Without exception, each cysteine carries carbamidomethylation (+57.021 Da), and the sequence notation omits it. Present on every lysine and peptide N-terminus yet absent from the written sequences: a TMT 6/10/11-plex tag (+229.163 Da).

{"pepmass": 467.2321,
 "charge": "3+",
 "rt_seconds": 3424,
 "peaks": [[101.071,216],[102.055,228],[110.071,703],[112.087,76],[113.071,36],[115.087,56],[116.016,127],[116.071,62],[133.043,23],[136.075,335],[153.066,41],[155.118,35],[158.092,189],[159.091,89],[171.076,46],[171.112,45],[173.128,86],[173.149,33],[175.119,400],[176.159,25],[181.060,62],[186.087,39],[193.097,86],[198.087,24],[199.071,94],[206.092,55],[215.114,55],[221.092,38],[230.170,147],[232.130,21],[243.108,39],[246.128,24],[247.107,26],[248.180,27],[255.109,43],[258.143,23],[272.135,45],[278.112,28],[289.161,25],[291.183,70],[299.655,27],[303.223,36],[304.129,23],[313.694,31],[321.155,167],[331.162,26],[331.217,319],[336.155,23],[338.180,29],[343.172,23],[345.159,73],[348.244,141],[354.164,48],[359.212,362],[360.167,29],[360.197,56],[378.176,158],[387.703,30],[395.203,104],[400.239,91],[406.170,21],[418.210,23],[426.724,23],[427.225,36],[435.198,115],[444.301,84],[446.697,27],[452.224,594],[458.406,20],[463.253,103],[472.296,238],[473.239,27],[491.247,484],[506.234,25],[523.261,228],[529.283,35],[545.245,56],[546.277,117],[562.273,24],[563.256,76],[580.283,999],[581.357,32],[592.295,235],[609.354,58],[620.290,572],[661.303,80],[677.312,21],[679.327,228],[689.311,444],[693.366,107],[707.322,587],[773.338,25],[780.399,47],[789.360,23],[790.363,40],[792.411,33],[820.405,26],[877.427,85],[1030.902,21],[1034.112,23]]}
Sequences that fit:
#1 TCESLGAGGYR (prob. 99%)
Modifications: only the fixed ones
Chemical formula: C55[13C]4H95N16[15N]O20S
Calculated mass: 1398.6765 Da
Explained intensity: 65%
Protein: Basement membrane-specific heparan sulfate proteoglycan core protein (Hspg2, Q05793)
Fragment annotation: imm(E) at 102.055, imm(R-NH3) at 112.087, imm(C(cam)) at 133.043, imm(Y) at 136.075, y1-NH3 at 158.092, int(LG) at 171.112, y1 at 175.119, int(GAG) at 186.087, int(GY-CO) at 193.097, int(GY) at 221.092, whole tag at 230.170, int(GAGG) at 243.108, int(SLG) at 258.143, int(GGY) at 278.112, a1 at 303.223, y2-NH3 at 321.155, b1 at 331.217, y2 at 338.180, y3-NH3 at 378.176, y3 at 395.203, y4-NH3 at 435.198, y4 at 452.224, a2 at 463.253, b2-H2O at 473.239, b2 at 491.247, y5-NH3 at 506.234, y5 at 523.261, y6-NH3 at 563.256, y6 at 580.283, a3 at 592.295, b3 at 620.290, a4 at 679.327, b4-H2O at 689.311, y7 at 693.366, b4 at 707.322, y8 at 780.399, a5 at 792.411, b5 at 820.405, b6 at 877.427
Probable co-eluting peptide: EIHQDWANR [z=3] - y2 at 289.161, y3 at 360.197, b2 at 472.296, y4 at 546.277, b3 at 609.354, y5 at 661.303, y6 at 789.360

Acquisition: The sample was prepared from Mus musculus. The sample: material: primary lung fibroblasts; tmt channels: control, hypoosmotic, hyperosmotic, low temperature, high temperature (duplicates) mixed in one run. Proteins were proteolysed with trypsin. The fragmentation method was HCD, and the measurements were made on Q Exactive.